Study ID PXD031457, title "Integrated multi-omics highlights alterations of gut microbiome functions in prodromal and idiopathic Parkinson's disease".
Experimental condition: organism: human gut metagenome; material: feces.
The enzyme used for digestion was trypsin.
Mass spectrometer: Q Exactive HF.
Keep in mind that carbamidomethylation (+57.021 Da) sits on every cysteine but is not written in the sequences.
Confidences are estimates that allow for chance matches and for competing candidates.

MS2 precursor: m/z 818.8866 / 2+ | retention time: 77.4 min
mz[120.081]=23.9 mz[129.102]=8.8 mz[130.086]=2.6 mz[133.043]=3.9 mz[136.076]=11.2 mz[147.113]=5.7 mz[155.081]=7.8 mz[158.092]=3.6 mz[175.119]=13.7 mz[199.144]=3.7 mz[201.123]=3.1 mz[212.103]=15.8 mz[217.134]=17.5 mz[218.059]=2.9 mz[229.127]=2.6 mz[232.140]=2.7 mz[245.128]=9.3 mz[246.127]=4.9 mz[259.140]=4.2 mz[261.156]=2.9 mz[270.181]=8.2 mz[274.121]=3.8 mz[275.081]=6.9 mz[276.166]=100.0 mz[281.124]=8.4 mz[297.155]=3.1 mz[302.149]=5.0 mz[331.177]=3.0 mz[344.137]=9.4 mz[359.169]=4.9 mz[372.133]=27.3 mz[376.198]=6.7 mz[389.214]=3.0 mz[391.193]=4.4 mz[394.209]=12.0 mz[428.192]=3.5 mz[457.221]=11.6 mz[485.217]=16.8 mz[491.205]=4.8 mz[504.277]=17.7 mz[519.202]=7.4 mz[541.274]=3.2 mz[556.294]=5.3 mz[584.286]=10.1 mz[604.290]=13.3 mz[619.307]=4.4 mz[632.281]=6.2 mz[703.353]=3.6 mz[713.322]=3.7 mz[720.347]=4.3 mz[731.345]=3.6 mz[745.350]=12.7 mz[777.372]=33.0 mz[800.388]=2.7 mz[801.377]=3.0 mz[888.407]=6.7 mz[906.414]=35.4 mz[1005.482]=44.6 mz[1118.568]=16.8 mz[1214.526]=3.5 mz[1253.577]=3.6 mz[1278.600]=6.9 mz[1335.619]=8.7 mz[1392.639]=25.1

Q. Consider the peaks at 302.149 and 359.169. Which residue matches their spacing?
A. Delta = 57.020; match: glycine (G) (residue mass 57.021).

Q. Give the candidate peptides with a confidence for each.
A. FPGGCIVEGTDLDTR
Probability: 0.99
Also possible: none close

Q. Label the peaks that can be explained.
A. [(120.08, "Imm-F"), (133.04, "Imm-C(cam)"), (155.08, "PG internal"), (158.09, "y1-NH3+"), (175.12, "y1+"), (212.10, "PGG internal"), (217.13, "a2+"), (218.06, "GC internal"), (245.13, "b2+"), (246.13, "CI-CO internal"), (259.14, "y2-NH3+"), (274.12, "CI internal"), (275.08, "GGC internal"), (276.17, "y2+"), (302.15, "b3+"), (331.18, "a4+"), (359.17, "b4+"), (372.13, "PGGC internal"), (391.19, "y3+"), (485.22, "PGGCI internal"), (491.21, "a5+"), (504.28, "y4+"), (519.20, "b5+"), (584.29, "PGGCIV internal"), (604.29, "a6+"), (619.31, "y5+"), (632.28, "b6+"), (720.35, "y6+"), (745.35, "y14++"), (777.37, "y7+"), (888.41, "y8-H2O+"), (906.41, "y8+"), (1005.48, "y9+"), (1118.57, "y10+"), (1278.60, "y11+"), (1335.62, "y12+"), (1392.64, "y13+")]

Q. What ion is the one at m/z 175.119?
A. For m/z 175.119, the assignment is y1+: the last residue (R), charge 1+.

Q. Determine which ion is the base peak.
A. Assignment for m/z 276.166: y2+, i.e. the last 2 residues (TR), charge 1+.